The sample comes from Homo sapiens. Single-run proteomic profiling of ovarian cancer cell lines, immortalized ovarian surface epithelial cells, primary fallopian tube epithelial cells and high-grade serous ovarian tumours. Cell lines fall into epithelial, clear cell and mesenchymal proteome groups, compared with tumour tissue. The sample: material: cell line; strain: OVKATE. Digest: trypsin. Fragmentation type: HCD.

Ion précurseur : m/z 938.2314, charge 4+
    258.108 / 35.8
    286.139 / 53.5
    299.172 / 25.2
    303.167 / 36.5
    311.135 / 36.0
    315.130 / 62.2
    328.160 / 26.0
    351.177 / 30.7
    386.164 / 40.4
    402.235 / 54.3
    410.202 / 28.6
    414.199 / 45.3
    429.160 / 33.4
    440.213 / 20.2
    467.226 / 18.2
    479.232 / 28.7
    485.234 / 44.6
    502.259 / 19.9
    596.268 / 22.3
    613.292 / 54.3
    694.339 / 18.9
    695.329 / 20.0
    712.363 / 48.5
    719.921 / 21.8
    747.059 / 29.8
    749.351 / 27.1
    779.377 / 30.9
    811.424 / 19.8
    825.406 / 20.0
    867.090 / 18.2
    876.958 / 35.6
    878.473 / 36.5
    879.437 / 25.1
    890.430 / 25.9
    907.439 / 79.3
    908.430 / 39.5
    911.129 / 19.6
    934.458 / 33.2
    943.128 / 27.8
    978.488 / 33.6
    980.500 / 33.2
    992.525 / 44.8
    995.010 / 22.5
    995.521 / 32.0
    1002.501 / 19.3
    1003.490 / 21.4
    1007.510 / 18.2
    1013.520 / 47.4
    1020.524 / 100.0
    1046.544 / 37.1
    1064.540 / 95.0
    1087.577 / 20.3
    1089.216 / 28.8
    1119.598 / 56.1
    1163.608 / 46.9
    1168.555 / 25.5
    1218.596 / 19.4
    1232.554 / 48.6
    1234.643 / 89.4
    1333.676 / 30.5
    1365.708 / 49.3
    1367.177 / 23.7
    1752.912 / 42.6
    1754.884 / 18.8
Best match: VNHQGGSVQLPESDITVHVPQGHVAVGEFQEVSLR (prob. 90%)
PTMs: none; Intensity explained: 42%; Source protein: Metastasis-associated in colon cancer protein 1 (MACC1, Q6ZN28); Organism: Homo sapiens; Order taken from the database: V1-H3, G5-V8, P11-S13, D14-V17, H18-V19, P20-V24, F29-R35
Ions assigned:
286.139,internal VGE
351.177,b3
429.160,internal PESD
479.232,b4
502.259,b10-NH3++
779.377,b8
876.958,y16++
878.473,y7
907.439,b9
992.525,a10
995.010,y18++
1002.501,b10-H2O
1003.490,b10-NH3
1007.510,y8
1020.524,b10
1046.544,y9-H2O
1064.540,y9
1163.608,y10
1234.643,y11
1333.676,b13
1365.708,y25++
1752.912,y16